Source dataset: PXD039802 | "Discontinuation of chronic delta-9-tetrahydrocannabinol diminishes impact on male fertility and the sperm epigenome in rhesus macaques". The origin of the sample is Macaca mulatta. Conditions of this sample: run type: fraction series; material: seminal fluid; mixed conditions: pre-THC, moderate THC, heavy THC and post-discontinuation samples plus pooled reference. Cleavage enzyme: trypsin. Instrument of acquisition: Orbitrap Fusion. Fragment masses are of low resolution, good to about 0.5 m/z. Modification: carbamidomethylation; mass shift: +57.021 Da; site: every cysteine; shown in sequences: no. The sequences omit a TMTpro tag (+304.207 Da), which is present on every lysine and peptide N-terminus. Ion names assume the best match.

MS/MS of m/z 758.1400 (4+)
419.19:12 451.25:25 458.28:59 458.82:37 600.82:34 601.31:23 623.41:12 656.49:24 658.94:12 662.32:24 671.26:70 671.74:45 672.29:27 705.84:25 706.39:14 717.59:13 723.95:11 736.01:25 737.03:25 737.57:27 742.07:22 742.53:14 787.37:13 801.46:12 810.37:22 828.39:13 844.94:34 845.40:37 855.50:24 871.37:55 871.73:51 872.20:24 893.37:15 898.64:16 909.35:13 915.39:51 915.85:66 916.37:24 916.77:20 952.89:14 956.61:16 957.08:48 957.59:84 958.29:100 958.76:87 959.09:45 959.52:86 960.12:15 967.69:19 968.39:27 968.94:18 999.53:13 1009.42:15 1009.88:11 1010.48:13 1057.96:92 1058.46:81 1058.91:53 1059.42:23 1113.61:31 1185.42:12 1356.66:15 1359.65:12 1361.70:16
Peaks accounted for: y3 +IMR 419.19; y7 893.37; y9 +EY 1185.42; y10 2+ +R 671.26; y12 2+ +YD 810.37; y14 2+ +PL 915.85; y16 2+ +GM 1009.42; y17 2+ +P 1057.96; b5 2+ 458.28; b8 2+ +PGM 600.82; b11 2+ +PLY 787.37; b12 2+ +D 845.40; b14 3+ +RE 658.94; b18 3+ 828.39; b19 3+ +E 871.37; b3-NH3 656.49; b5-NH3 898.64; y17 3+ or b10 2+ 705.84
Best hit: RVIIEPGMPLYDREYCNAEIMR [99%]
Monoisotopic mass: 3028.5257 Da
Mass error: +1.7 ppm
Explained intensity: 29%
Bonds covered: 11 of 21
Measured neutral mass: 3028.531 Da
Order not fixed by the main ion series: R1-E5, G7-M8, P9-L10, C16-A18, I20-R22